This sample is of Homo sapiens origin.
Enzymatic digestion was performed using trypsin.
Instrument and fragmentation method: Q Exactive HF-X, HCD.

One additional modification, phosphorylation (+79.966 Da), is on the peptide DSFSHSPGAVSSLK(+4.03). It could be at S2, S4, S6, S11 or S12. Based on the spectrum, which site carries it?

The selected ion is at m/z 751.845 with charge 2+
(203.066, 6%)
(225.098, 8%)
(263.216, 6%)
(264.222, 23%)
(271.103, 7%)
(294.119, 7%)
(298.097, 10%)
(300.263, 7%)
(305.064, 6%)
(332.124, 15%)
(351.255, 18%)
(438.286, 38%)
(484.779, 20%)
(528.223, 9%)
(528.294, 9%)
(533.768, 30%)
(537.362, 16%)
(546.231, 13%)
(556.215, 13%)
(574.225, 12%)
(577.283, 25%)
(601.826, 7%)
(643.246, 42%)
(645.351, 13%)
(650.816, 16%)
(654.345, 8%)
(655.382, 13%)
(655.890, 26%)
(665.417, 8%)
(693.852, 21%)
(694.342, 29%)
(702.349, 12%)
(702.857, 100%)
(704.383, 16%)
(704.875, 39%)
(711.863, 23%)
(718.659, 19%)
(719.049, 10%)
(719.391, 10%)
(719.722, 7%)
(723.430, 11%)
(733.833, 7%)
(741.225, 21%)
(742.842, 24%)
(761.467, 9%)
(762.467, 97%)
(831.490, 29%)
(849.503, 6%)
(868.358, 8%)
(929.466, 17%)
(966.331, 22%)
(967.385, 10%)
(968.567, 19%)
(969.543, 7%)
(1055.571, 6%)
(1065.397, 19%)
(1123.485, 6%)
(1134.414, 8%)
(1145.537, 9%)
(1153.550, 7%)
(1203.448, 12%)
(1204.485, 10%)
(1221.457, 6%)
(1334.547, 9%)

The evidence from y10++ at 533.768, b5+ at 574.225 and y9+ at 929.466 fits S6 and not S4. The ions y10++ at 533.768, y11++ at 577.283 and y9+ at 929.466 fit S6 and not S2. Supporting ion data: y4+ at 438.286, y8+ at 762.467 and b9+ at 966.331. Fit: S6, not S11. Site = S6; peptide = DSFSHS(+79.97)PGAVSSLK(+4.03).

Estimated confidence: high, 99%
Assigned peaks: [(203.066, "b2+"), (225.098, "int(SH)"), (264.222, "y2+"), (305.064, "int(HS(+79.97))"), (332.124, "b3-H2O+"), (351.255, "y3+"), (438.286, "y4+"), (484.779, "y10-H3PO4++"), (528.294, "y11-H3PO4++"), (533.768, "y10++"), (537.362, "y5+"), (546.231, "a5+"), (556.215, "b5-H2O+"), (574.225, "b5+"), (577.283, "y11++"), (601.826, "y12-H3PO4++"), (643.246, "b6-H3PO4+"), (645.351, "y13-H3PO4++"), (650.816, "y12++"), (665.417, "y7+"), (694.342, "y13++"), (702.857, "precursor-H3PO4++"), (741.225, "b6+"), (742.842, "precursor-H2O++"), (762.467, "y8+"), (831.490, "y9-H3PO4+"), (868.358, "b9-H3PO4+"), (929.466, "y9+"), (966.331, "b9+"), (1055.571, "y11-H3PO4+"), (1065.397, "b10+"), (1134.414, "b11-H2O+"), (1153.550, "y11+"), (1221.457, "b12-H2O+"), (1334.547, "b13-H2O+")]